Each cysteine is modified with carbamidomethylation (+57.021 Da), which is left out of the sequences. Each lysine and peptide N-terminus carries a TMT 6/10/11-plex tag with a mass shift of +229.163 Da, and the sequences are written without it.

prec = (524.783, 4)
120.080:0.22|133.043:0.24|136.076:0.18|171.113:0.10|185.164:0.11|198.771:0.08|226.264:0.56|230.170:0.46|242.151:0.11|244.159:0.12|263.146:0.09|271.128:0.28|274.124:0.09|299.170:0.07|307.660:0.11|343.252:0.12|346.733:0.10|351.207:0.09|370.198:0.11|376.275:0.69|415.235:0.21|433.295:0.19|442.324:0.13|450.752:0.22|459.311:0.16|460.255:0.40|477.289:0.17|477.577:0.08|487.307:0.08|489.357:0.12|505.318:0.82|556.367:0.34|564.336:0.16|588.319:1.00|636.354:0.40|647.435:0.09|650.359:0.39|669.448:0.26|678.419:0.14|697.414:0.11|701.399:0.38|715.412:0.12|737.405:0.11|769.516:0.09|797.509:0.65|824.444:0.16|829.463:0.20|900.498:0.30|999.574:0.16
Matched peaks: 376.275 -> y1 | 505.318 -> y2 | 636.354 -> y3 | 737.405 -> y4 | 824.444 -> y5 | 460.255 -> b2 | 588.319 -> b3 | 701.399 -> b4 | 829.463 -> b5 | 900.498 -> b6 | 999.574 -> b7 | 487.307 -> y2-H2O | 244.159 -> y2-H2O^2 | 171.113 -> internal AV | 242.151 -> internal QL | 274.124 -> internal LC | 299.170 -> internal QAV | 133.043 -> imm. C(cam) | 230.170 -> whole tag
What it could be:
1. TEQLQAVLCSTMEK, 99%
Chemical formula: C83[13C]8H156N20[15N]2O29S2; Share of listed intensity explained: 51%; Bonds covered: 11 of 13; Organism: Homo sapiens; Observed mass: 2095.103 Da

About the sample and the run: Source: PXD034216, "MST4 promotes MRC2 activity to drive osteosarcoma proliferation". The sample was taken from Homo sapiens. Recorded for this sample: strain: SaOS-2; material: osteosarcoma cells; tmt mix: MST4 overexpression and empty vector control, three replicates each. Digest: trypsin. Acquisition: HCD on Orbitrap Fusion.